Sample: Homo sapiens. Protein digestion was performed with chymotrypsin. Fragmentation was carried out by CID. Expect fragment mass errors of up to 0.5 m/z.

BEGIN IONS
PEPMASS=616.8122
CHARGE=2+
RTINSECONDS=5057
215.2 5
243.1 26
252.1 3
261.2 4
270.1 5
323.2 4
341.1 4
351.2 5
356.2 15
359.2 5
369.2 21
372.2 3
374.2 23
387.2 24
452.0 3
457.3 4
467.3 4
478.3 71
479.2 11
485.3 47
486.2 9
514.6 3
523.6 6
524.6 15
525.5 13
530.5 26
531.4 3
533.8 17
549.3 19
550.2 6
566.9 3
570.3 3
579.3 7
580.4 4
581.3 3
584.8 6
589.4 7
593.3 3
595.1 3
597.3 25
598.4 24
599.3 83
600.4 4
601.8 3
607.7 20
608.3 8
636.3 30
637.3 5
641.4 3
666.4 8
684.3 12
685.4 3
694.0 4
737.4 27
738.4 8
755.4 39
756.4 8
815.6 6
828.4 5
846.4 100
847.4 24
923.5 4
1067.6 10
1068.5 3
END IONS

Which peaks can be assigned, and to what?
b3-H2O (270.1), a4 (359.2), b4-H2O (369.2), b4 (387.2), y5 (478.3), y5 M+1 (479.2), y6 (549.3), y6 M+1 (550.2), b6-H2O (579.3), b6-H2O M+1 (580.4), b6 (597.3), precursor-H2O^2 (607.7), y7 (636.3), y7 M+1 (637.3), b7-H2O (666.4), b7 (684.3), b7 M+1 (685.4), b8-H2O (737.4), b8-H2O M+1 (738.4), b8 (755.4), b8 M+1 (756.4), y9-H2O (828.4), y9 (846.4), y9 M+1 (847.4), b10 (923.5), b12 (1067.6), b12 M+1 (1068.5)

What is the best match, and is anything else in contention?
EASVPISAPAGSF
Probability: 0.99

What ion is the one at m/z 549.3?
That's y6 at m/z 549.3, in other words the last 6 residues (APAGSF), charge 1+.